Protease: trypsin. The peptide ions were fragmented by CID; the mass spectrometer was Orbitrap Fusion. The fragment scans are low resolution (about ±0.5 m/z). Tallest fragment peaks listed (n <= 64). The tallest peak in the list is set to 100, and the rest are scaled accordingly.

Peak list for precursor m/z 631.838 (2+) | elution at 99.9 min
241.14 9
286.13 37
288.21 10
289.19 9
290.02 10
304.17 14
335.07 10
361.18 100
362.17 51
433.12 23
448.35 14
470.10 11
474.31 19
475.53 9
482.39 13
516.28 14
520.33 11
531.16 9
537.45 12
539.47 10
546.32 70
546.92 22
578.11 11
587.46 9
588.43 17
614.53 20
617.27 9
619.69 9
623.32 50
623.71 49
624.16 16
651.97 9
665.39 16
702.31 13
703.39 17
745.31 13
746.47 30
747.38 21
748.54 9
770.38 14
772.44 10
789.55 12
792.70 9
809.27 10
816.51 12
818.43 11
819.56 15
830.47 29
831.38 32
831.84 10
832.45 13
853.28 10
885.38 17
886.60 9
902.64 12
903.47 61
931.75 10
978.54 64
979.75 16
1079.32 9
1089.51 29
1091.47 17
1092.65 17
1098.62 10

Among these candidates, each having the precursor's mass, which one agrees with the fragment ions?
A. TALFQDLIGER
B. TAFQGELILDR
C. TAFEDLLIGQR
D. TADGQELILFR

Option A: TALFQDLIGER. Ion matches (b and y): 10 for A, 4 for B, 1 for C and 1 for D.

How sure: 0.99
Marked peaks: 286.13 is b3, 304.17 is y2, 361.18 is y3, 433.12 is b4, 474.31 is y4, 587.46 is y5, 623.32 is parent-H2O^2, 623.71 is parent-NH3^2, 702.31 is y6, 789.55 is b7, 830.47 is y7, 902.64 is b8